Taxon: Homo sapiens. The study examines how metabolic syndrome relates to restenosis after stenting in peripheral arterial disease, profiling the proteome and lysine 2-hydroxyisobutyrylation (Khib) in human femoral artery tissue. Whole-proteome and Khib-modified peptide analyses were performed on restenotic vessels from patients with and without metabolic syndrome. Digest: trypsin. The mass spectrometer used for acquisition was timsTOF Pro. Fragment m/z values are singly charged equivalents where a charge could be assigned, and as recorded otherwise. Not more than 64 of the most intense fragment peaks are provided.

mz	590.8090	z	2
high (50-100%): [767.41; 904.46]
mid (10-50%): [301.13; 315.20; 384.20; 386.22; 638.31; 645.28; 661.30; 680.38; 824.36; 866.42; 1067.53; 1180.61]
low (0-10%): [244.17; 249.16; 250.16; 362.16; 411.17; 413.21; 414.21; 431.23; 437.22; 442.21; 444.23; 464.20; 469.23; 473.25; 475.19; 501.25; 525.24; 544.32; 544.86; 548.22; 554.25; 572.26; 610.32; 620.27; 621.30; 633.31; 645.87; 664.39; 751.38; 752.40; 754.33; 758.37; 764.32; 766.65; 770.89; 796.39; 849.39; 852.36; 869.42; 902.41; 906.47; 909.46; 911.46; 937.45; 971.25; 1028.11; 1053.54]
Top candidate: IYHSHIDAPK
Confidence: almost certain, 99%
Lower-ranked matches: none
Modified residues: none
Elemental formula: C54H81N15O15
Precursor mass error: -0.2 ppm
Bond coverage: 8 of 9
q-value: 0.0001
From protein: Ceruloplasmin (CP, P00450)
Order not shown by the fragments: P9-K10
Interpreted peaks: y2 = 244.17, y3 = 315.20, y6 = 680.38, y7 = 767.41, y7(2+) = 384.20, y8 = 904.46, y9 = 1067.53, b3 = 414.21, b4 = 501.25, b5 = 638.31, b6 = 751.38, b7 = 866.42, b8 = 937.45, b8(2+) = 469.23, y4-NH3 = 413.21, a2 = 249.16, a3 = 386.22, a8 = 909.46, parent = 1180.61, int(HSH) = 362.16, int(HIDA) = 437.22